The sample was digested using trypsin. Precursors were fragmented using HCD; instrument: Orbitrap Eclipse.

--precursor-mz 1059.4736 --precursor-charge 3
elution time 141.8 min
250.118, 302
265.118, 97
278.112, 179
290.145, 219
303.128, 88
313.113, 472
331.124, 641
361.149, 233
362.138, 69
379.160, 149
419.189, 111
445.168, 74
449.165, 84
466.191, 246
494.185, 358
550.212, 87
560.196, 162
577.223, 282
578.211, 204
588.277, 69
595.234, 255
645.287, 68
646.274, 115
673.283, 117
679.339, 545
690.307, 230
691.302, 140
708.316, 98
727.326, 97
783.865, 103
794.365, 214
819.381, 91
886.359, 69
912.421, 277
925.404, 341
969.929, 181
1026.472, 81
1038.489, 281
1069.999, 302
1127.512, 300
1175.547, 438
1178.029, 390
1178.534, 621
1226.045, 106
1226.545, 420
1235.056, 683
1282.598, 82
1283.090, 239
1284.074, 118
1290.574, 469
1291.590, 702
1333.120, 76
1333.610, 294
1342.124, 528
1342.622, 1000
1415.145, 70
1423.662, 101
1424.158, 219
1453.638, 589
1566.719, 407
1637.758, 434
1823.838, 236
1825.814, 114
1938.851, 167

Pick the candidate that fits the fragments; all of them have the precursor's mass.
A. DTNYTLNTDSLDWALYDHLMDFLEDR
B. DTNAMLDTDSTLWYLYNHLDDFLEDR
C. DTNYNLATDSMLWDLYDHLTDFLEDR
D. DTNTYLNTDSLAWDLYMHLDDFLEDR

Select A (DTNYTLNTDSLDWALYDHLMDFLEDR).

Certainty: secure, 99%
Annotation:
250.118 internal-NY-CO
265.118 internal-YT
278.112 internal-NY
290.145 y2
303.128 a3
313.113 b3-H2O
331.124 b3
361.149 internal-TNY-H2O
379.160 internal-TNY
419.189 y3
466.191 a4
494.185 b4
577.223 b5-H2O
578.211 b5-NH3
588.277 y9²⁺
595.234 b5
679.339 y5
690.307 b6-H2O
708.316 b6
727.326 y11²⁺
783.865 y12²⁺
794.365 y6
819.381 y13²⁺
912.421 y14²⁺
925.404 y7
969.929 y15²⁺
1026.472 y16²⁺
1038.489 y8
1069.999 y17²⁺
1127.512 y18²⁺
1175.547 y9
1178.029 y19²⁺
1178.534 y19²⁺ M+1
1226.045 y20-H2O²⁺
1226.545 y20-NH3²⁺
1235.056 y20²⁺
1282.598 y21-H2O²⁺
1283.090 y21-NH3²⁺
1290.574 y10
1291.590 y21²⁺
1333.120 y22-H2O²⁺
1333.610 y22-NH3²⁺
1342.124 y22²⁺
1342.622 y22²⁺ M+1
1415.145 y23-NH3²⁺
1453.638 y11
1566.719 y12
1637.758 y13
1823.838 y14
1938.851 y15